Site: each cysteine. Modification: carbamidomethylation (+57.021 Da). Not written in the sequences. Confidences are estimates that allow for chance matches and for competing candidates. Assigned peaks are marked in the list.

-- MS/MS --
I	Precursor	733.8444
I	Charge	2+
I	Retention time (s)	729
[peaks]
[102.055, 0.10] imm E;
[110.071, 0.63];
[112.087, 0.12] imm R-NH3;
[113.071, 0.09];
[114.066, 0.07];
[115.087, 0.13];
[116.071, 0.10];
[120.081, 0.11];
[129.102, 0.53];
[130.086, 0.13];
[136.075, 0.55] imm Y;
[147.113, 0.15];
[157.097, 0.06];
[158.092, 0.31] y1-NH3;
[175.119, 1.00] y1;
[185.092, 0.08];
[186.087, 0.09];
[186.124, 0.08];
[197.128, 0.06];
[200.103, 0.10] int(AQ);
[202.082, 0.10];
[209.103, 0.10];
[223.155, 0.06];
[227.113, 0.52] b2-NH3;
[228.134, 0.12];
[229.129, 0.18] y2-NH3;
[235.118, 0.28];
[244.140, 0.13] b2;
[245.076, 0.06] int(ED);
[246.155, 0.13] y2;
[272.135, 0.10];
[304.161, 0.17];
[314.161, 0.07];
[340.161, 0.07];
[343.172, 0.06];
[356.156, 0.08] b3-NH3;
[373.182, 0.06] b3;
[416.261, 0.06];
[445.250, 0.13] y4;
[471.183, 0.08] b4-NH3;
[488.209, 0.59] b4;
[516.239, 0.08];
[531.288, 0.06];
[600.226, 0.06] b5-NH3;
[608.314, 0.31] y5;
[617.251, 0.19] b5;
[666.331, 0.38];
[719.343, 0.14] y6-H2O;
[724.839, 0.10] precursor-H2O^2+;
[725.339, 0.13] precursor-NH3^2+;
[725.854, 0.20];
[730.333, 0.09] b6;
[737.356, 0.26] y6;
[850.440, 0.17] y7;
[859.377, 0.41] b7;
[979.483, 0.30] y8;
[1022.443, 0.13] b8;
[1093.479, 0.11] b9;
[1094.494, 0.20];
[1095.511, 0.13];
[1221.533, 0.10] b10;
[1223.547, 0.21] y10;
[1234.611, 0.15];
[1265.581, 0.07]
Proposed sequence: SREDEIEYAQAR (prob. 0.99)
Elemental formula: C60H95N19O24
Source protein: Argininosuccinate synthase (argG, A3DBU1)
Species: Acetivibrio thermocellus
Measured neutral mass: 1465.674 Da
Order not shown by the fragments: S1-R2

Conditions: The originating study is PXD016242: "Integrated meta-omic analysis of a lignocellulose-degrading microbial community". Recorded for this sample: organism: SEM1b microbial consortium (Ruminiclostridium thermocellum, Coprothermobacter proteolyticus, Methanothermobacter thermautotrophicus and others); material: cells from culture; medium: spruce cellulose medium; time: 18 h. Digest: trypsin. Acquisition: HCD on Q Exactive.